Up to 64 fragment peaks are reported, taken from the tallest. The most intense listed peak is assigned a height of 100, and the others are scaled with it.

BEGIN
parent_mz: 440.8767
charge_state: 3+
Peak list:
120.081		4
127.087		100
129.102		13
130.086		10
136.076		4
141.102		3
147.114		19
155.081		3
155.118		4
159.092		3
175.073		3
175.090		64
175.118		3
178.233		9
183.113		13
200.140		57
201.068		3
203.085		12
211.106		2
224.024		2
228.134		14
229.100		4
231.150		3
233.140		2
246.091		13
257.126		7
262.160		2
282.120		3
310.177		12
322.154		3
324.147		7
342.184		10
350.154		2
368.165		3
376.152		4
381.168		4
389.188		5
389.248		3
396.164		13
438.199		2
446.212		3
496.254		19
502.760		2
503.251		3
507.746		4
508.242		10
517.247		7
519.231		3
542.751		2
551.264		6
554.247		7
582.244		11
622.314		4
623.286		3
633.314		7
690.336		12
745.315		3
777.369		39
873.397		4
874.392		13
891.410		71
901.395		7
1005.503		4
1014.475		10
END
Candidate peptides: {"AMNLNSGHWYK": "99%"}
Theoretical neutral mass: 1319.6081 Da
Precursor error: +0.1 ppm
Explained intensity: 61%
Backbone bonds with an ion: 8 of 10
Taxon: Trichoplusia ni
Neutral mass: 1319.608 Da
Ion assignments:
147.114 y1
310.177 y2
496.254 y3
633.314 y4
690.336 y5
777.369 y6
389.188 y6²⁺
891.410 y7
446.212 y7²⁺
203.085 b2
129.102 y1-H2O
130.086 y1-NH3
873.397 y7-H2O
874.392 y7-NH3
551.264 y9-NH3²⁺
175.090 a2
200.140 int. NL-CO
228.134 int. NL
246.091 int. MN
282.120 int. SGH
324.147 int. HW
381.168 int. GHW
396.164 int. NSGH
136.076 immonium Y
159.092 immonium W

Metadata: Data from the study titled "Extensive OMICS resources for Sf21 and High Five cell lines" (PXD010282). Species in the dataset: Spodoptera frugiperda and Trichoplusia ni. Sample conditions: strain: High Five; material: cells; extract: tryptic peptides, high pH reversed-phase prefractionated; method: MaxQuant Andromeda peak list, HCD FTMS. Proteolysis was carried out with trypsin. Fragment m/z values are singly charged equivalents where a charge could be assigned, and as recorded otherwise.